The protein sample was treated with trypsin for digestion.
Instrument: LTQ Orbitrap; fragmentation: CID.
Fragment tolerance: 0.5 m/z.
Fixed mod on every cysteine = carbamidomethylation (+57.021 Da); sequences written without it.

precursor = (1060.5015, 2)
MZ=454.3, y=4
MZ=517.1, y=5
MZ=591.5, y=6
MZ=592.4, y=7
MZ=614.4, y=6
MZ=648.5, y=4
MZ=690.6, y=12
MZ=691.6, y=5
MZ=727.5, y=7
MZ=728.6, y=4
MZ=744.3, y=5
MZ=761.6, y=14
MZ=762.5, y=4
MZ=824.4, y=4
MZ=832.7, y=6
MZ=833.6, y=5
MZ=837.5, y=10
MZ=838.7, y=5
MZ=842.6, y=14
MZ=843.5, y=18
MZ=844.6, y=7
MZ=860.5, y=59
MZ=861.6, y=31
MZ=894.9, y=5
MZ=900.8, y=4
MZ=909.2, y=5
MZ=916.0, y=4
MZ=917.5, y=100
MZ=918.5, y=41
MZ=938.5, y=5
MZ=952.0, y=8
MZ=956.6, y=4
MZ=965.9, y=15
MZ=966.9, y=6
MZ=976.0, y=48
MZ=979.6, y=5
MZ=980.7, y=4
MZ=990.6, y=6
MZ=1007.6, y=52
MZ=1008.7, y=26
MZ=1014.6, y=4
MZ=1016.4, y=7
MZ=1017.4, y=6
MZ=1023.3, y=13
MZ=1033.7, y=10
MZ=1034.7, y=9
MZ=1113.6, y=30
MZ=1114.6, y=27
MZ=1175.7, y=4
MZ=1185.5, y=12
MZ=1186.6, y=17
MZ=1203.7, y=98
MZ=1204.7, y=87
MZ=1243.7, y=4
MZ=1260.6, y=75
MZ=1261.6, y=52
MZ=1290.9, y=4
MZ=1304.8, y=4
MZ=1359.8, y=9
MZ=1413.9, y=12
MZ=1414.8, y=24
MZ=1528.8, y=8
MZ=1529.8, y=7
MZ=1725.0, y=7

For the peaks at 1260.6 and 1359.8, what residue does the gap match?
Difference 99.2, in line with valine (V) (residue mass 99.1).

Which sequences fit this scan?
GLPENHIVFPVPIDQCIDG, 0.99

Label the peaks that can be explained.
[(592.4, "y5"), (648.5, "b6"), (744.3, "b7-NH3"), (761.6, "b7"), (762.5, "b7+i"), (832.7, "a8"), (842.6, "b8-H2O"), (843.5, "b8-NH3"), (844.6, "b8-NH3+i"), (860.5, "b8"), (861.6, "b8+i"), (917.5, "y8"), (918.5, "y8+i"), (976.0, "y17^2"), (979.6, "a9"), (990.6, "b9-NH3"), (1007.6, "b9"), (1008.7, "b9+i"), (1023.3, "b18^2 or y18-H2O^2"), (1113.6, "y10"), (1175.7, "a11"), (1186.6, "b11-NH3"), (1203.7, "b11"), (1204.7, "b11+i"), (1243.7, "y11-NH3"), (1260.6, "y11"), (1261.6, "y11+i"), (1359.8, "y12"), (1413.9, "b13"), (1528.8, "b14"), (1529.8, "b14+i")]